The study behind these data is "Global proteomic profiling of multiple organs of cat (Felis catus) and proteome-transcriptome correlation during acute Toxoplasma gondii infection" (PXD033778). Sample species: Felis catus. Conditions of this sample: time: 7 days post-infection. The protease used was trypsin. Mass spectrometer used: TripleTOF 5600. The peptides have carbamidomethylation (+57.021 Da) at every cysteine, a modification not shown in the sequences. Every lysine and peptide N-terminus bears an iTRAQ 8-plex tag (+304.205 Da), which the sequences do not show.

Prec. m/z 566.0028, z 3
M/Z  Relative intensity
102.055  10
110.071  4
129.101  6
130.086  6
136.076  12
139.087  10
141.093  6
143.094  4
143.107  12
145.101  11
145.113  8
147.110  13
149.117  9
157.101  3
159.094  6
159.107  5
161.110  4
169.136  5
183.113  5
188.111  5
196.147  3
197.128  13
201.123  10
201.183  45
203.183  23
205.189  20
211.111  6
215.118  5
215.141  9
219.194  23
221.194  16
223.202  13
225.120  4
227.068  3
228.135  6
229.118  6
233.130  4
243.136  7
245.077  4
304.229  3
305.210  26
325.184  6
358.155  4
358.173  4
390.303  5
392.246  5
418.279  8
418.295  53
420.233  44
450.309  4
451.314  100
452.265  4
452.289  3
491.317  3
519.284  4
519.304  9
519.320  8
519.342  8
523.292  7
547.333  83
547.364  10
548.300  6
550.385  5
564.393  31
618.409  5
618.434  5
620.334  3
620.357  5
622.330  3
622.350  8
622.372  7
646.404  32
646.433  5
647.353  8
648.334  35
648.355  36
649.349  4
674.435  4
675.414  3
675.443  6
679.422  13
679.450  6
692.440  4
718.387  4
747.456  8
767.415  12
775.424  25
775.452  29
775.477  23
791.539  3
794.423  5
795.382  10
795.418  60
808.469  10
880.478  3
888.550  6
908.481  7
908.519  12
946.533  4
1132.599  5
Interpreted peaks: 451.31 [y_1+] | 547.33 [b_2+] | 418.30 [b_1+] | 646.40 [b_3+] | 564.39 [y_2+] | 775.45 [b_4+] | 305.21 [whole tag] | 679.42 [y_3+] | 102.06 [E immonium] | 547.36 [y_2-NH3+] | 808.47 [y_4+] | 519.34 [a_2+] | 747.46 [a_4+] | 888.55 [b_5+] | 1132.60 [b_7+] | 390.30 [a_1+] | 618.41 [a_3+] | 452.27 [y_5-H2O++]
Rank 1: LEVELEDLK (0.99)
Modifications: only the fixed ones
Molecular formula: C62[13C]14H130N16[15N]2O24
Precursor mass error: -2.9 ppm
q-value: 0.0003
Protein's organism: Felis catus
Order taken from the database: none